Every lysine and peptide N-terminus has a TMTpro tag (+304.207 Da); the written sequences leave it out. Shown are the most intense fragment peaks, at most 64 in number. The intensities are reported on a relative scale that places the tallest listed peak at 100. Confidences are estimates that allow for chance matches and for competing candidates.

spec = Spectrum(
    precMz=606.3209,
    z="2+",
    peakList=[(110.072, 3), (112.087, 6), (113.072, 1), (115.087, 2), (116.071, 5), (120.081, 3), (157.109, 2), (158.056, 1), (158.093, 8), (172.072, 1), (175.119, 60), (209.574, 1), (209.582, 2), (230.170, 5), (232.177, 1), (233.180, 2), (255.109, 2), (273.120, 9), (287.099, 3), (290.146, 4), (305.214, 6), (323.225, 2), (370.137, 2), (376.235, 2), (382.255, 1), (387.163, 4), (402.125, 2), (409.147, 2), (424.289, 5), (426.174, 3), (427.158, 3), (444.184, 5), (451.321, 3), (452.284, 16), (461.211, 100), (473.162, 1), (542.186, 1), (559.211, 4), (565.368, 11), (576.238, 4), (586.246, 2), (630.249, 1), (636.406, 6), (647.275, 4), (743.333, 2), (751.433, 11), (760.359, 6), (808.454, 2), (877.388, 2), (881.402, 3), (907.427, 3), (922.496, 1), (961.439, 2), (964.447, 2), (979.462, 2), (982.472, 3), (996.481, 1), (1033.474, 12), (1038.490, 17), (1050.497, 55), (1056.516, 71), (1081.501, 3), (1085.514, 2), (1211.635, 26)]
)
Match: FLADGNDR
Estimated probability: 0.99
PTMs: only the fixed ones | Elemental formula: C46[13C]7H83N13[15N]2O17 | Monoisotopic mass: 1210.6267 Da | Matched intensity: 58% | Source protein: Protein unc-45 homolog B (UNC45B, Q8IWX7) | Location: 798-805 | Protein's organism: Homo sapiens | Measured neutral mass: 1210.627 Da | Stretches of unproven order: none
Annotation: 112.087 is imm R-NH3 | 120.081 is imm F | 157.109 is y1-H2O+ | 158.093 is y1-NH3+ | 172.072 is int(GN) | 175.119 is y1+ | 273.120 is y2-NH3+ | 287.099 is int(DGN) | 290.146 is y2+ | 305.214 is cleaved tag | 387.163 is y3-NH3+ | 402.125 is int(DGND) | 424.289 is a1+ | 444.184 is y4-NH3+ | 452.284 is b1+ | 461.211 is y4+ | 559.211 is y5-NH3+ | 565.368 is b2+ | 576.238 is y5+ | 630.249 is y6-NH3+ | 636.406 is b3+ | 647.275 is y6+ | 743.333 is y7-NH3+ | 751.433 is b4+ | 760.359 is y7+ | 808.454 is b5+ | 922.496 is b6+ | 1211.635 is p+

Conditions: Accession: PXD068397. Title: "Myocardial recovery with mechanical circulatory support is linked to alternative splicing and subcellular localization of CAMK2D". The sample derives from Homo sapiens. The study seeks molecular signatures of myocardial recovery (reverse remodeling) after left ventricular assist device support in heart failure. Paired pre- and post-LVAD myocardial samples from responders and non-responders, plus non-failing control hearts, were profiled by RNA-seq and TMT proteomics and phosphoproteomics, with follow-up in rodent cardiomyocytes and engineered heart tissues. Proteins were digested with trypsin. The data come from Q Exactive HF-X. Where isotope peaks gave a fragment's charge, it was converted to its singly charged m/z.